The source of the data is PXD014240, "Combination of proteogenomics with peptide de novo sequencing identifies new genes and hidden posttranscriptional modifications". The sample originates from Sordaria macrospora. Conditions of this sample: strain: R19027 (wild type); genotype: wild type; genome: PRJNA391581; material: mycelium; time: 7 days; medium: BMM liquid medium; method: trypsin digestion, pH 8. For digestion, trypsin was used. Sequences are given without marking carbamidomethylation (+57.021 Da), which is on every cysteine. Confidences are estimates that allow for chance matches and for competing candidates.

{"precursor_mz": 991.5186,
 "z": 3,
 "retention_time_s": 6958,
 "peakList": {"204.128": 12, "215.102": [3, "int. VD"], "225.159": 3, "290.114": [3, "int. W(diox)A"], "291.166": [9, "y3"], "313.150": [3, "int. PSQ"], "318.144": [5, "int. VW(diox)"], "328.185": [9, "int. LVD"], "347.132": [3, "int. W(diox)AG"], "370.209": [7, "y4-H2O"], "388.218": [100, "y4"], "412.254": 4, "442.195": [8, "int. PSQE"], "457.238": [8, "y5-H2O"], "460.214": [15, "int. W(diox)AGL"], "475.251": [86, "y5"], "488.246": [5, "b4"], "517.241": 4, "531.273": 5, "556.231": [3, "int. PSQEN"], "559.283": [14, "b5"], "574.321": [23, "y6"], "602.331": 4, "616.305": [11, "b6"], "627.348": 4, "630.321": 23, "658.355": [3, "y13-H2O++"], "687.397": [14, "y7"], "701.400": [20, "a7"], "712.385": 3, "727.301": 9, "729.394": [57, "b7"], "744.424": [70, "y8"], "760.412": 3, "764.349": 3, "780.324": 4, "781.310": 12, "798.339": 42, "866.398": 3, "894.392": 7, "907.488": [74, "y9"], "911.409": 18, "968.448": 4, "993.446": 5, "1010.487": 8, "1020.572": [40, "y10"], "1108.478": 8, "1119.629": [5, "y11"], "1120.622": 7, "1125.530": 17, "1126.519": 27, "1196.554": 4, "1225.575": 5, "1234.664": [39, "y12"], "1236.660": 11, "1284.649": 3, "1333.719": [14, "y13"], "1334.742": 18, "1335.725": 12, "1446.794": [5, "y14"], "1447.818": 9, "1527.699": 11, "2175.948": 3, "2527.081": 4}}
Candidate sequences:
* AVVW(diox)AGLPSQENGNALVDVLYGLVSPSGK - very likely, 85%
* something else - long shot, 15%
Mods: dioxidation on W4
Formula: C133H210N34O43
Precursor mass error: +1.6 ppm
Matched intensity: 67%
Backbone bonds with an ion: 16 of 28
Protein match: Beta-glucosidase cel3A (SMACR_05638, A0A8S8ZIP8)
Location: 521-549
Precursor neutral mass: 2971.534 Da
Residues whose order the peaks leave open: A1-W4, P8-A15, S27-K29